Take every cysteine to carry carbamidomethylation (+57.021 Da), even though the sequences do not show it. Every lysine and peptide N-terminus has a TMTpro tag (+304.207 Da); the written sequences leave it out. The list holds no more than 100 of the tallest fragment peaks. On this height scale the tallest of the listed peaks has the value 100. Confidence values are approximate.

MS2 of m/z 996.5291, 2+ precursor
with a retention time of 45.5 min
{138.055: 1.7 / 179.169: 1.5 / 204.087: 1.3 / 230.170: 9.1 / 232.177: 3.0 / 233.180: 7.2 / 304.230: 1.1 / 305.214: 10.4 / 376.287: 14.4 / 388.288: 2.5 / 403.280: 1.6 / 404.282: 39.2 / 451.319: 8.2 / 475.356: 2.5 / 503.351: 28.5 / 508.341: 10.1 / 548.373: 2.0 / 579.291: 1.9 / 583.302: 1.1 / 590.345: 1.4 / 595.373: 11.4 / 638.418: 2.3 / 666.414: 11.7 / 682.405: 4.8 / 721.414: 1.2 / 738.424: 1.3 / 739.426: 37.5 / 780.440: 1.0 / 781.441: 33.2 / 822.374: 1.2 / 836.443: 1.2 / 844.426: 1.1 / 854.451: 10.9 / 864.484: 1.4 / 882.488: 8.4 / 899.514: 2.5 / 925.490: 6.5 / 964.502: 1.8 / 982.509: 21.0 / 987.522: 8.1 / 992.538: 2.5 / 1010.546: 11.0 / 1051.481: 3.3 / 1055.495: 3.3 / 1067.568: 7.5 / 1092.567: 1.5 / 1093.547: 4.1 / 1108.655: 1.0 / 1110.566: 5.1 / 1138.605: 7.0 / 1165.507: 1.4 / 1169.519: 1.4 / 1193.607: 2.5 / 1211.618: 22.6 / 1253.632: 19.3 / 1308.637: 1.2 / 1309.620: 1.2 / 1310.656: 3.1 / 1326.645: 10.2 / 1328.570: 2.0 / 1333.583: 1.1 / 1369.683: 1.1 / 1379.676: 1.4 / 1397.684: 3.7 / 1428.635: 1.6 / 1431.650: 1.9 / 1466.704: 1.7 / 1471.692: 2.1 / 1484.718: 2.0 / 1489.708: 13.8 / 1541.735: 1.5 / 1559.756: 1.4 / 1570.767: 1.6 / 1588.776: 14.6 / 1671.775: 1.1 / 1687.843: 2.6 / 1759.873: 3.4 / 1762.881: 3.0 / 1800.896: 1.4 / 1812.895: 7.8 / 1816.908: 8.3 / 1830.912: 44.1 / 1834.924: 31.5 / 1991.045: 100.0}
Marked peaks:
y1 +K	451.319
y2 +G	508.341
y3 +S	595.373
y4 +S	682.405
y5 +G	739.426
y6 +D	854.451
y7 +A	925.490
y8 +G	982.509
y9 +Q	1110.566
y10 +T	1211.618
y11 +D	1326.645
y12 +Y	1489.708
y13 +V	1588.776
b1 +V	404.282
b2 +V	503.351
b3 +Y	666.414
b4 +D	781.441
b5 +T	882.488
b6 +Q	1010.546
b7 +G	1067.568
b8 +A	1138.605
b9 +D	1253.632
b10 +G	1310.656
b11 +S	1397.684
b12 +S	1484.718
b13 +G	1541.735
y5-H2O	721.414
y6-H2O	836.443
y8-H2O	964.502
y9-H2O	1092.567
y9-NH3	1093.547
y10-H2O	1193.607
y11-H2O	1308.637
y11-NH3	1309.620
y12-H2O	1471.692
y13-H2O	1570.767
b5-H2O	864.484
b6-H2O	992.538
b11-H2O	1379.676
b12-H2O	1466.704
a1	376.287
a2	475.356
a3	638.418
a11	1369.683
prec-H2O++	987.522
whole tag	305.214
First choice: VVYDTQGADGSSGK (confidence 0.99)
Modifications: only the fixed ones | Molecular formula: C73[13C]14H140N18[15N]4O30 | Monoisotopic mass: 1991.0457 Da | Intensity explained: 61% | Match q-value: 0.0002 | Organism: Rattus norvegicus

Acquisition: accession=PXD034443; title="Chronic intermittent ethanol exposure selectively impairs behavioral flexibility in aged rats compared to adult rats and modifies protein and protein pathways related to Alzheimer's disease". Sample source (organism): Rattus norvegicus. Experimental condition: material: hippocampus; time: aged (70 weeks old at start); tmt mix: ethanol gavage and water gavage rats; fraction: 23. Enzymatic digestion was performed using trypsin. Acquisition instrument: Q Exactive HF.